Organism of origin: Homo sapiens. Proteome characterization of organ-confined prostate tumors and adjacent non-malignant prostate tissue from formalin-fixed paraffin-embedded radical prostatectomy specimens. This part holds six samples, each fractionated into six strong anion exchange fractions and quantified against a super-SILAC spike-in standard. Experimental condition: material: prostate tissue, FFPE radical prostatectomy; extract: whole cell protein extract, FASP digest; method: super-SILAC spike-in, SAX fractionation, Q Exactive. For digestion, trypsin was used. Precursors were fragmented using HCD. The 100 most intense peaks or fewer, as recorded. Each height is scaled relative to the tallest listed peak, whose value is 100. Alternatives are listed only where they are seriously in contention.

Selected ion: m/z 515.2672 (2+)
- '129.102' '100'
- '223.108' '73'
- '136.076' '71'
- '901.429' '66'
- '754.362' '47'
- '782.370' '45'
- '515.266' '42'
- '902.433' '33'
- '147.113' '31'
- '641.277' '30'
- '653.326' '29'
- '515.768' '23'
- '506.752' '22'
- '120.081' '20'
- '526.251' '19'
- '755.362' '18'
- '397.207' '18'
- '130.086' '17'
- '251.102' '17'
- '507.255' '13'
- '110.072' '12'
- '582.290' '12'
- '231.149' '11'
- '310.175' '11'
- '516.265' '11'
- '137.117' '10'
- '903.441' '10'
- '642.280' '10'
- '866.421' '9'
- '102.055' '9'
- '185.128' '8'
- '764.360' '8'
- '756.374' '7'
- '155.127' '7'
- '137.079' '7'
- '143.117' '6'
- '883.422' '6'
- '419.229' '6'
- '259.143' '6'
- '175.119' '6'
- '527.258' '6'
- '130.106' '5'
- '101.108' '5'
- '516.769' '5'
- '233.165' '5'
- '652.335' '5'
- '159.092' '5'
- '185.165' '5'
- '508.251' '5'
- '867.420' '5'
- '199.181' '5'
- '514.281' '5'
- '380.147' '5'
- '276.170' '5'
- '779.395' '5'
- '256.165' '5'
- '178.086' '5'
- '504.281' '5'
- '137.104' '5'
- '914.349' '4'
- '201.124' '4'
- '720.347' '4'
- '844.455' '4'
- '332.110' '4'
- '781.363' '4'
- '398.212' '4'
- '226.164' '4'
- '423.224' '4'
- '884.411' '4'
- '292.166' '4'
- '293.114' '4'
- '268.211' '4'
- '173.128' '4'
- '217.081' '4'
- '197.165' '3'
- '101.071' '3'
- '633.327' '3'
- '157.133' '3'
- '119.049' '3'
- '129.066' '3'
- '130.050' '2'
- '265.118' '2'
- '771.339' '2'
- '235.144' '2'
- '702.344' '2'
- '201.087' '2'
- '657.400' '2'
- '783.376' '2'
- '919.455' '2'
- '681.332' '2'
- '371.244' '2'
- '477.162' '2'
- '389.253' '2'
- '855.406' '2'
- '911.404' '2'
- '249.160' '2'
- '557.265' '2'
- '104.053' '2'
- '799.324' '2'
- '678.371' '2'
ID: KFLN(deam)ESYK
ID confidence: confident
Modifications: deamidation on N4; Chemical formula: C48H72N10O15; Error: +1.9 ppm; Matched intensity: 71%; Bond coverage: 7 of 7; Organism: Homo sapiens; Observed mass: 1028.520 Da
Peak assignments:
a1	101.11
imm. E	102.06
imm. F	120.08
y1-H2O	129.10
y1-NH3	130.09
y1-H2O+i	130.11
imm. Y	136.08
imm. Y+i	137.08
y1	147.11
internal ES	217.08
internal SY-CO	223.11
internal SY	251.10
b2-NH3	259.14
b2	276.17
y2-H2O	292.17
y2	310.18
internal N(deam)ES	332.11
b3-H2O	371.24
internal ESY	380.15
b3	389.25
y3	397.21
y3+i	398.21
b4	504.28
parent-NH3²⁺	506.75
parent-NH3²⁺+i	507.26
parent²⁺	515.27
parent²⁺+i	515.77
parent²⁺+2i	516.27
parent²⁺+3i	516.77
y4	526.25
y4+i	527.26
b5	633.33
y5	641.28
y5+i	642.28
b6-H2O	702.34
y6	754.36
y6+i	755.36
b7	883.42
y7-NH3	884.41
y7	901.43
y7+i	902.43
y7+2i	903.44